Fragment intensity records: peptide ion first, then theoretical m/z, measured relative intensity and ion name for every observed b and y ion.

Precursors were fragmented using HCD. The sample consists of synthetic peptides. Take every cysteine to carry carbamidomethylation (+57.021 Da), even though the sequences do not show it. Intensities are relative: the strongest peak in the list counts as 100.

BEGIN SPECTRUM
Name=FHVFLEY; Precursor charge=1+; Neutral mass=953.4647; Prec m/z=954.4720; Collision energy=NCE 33
         Peak m/z RelativeIntensity               Ion
          285.135             100.0                b2
          384.203              92.0                b3
          424.208               2.0                y3
          531.271              19.0                b4
          644.355              11.0                b5
          773.398               8.0                b6
          807.404               3.0                y6
END SPECTRUM

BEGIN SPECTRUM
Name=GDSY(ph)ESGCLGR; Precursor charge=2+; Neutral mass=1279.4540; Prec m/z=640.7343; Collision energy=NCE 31
         Peak m/z RelativeIntensity               Ion
          173.056               8.0                b2
          175.119               8.0                y1
          232.140              35.0                y2
          260.088              10.0                b3
          345.224              20.0                y3
          503.117               2.0                b4
          505.255              16.0                y4
          554.710              17.0              y9++
          562.277              53.0                y5
          612.224               2.0             y10++
          632.160               2.0                b5
          649.309             100.0                y6
          778.351              85.0                y7
         1021.381              27.0                y8
         1108.413              11.0                y9
END SPECTRUM

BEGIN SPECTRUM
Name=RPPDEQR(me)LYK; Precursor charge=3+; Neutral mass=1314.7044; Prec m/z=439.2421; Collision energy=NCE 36
         Peak m/z RelativeIntensity               Ion
          147.113              25.0                y1
          233.624               1.0              b4++
          254.161              32.0                b2
          310.176               9.0                y2
          351.214               3.0                b3
          361.221               6.0              y5++
          423.260               3.0                y3
          425.743               5.0              y6++
          447.233             100.0              b7++
          466.241              53.0                b4
          503.775              20.0              b8++
          531.783               8.0              y8++
          580.309               7.0              y9++
          585.307              14.0              b9++
          593.377               6.0                y4
          595.283              20.0                b5
          721.436               6.0                y5
          723.342              14.0                b6
          850.478               5.0                y6
          965.505               7.0                y7
         1062.558               9.0                y8
END SPECTRUM

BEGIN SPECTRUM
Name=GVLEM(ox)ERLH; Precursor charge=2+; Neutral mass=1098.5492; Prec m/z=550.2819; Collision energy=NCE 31
         Peak m/z RelativeIntensity               Ion
          156.077              54.0                y1
          157.097              37.0                b2
          269.161              10.0                y2
          270.181              27.0                b3
          351.174              13.0              y5++
          415.695              35.0              y6++
          425.262              22.0                y3
          472.237              98.0              y7++
          521.771              10.0              y8++
          554.305              26.0                y4
          675.302              10.0                b6
          701.340              69.0                y5
          830.383             100.0                y6
          943.467              73.0                y7
          944.487              38.0                b8
END SPECTRUM